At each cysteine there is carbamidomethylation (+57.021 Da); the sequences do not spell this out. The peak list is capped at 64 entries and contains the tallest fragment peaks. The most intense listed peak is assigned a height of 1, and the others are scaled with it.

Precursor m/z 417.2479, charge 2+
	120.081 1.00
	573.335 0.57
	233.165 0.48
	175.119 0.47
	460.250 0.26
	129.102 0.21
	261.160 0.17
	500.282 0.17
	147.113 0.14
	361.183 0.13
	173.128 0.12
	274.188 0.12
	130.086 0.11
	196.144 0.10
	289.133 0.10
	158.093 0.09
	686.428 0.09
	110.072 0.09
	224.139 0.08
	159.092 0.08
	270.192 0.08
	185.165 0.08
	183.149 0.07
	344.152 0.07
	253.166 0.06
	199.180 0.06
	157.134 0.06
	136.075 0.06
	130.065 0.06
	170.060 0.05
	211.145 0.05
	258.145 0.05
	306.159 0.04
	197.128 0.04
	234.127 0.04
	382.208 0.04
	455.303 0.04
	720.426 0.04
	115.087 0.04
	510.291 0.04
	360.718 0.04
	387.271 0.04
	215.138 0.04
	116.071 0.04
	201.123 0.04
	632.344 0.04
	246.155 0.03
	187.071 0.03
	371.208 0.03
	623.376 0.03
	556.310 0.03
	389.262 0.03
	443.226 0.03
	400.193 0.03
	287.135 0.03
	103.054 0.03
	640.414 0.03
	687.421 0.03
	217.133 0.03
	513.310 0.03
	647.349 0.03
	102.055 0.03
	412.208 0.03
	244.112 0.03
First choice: FLLVGER, 99%
Molecular formula: C39H64N10O10 | Calculated monoisotopic mass: 832.4807 Da | Precursor error: +0.7 ppm | Explained intensity: 53% | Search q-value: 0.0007 | Species: Homo sapiens | Neutral mass: 832.481 Da | Residues whose order the peaks leave open: F1-L2, G5-E6
Peak identities: 102.055 imm E, 120.081 imm F, 158.093 y1-NH3, 175.119 y1, 187.071 GE internal, 233.165 a2, 261.160 b2, 287.135 y2-NH3, 361.183 y3, 443.226 y4-NH3, 455.303 b4-H2O, 460.250 y4, 556.310 y5-NH3, 573.335 y5

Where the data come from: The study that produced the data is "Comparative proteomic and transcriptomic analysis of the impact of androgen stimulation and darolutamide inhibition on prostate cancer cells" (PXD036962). Sample species: Homo sapiens. Sample conditions: strain: VCaP; material: prostate cancer cell line. Digest: trypsin. Recorded with HCD fragmentation (instrument: Q Exactive Plus).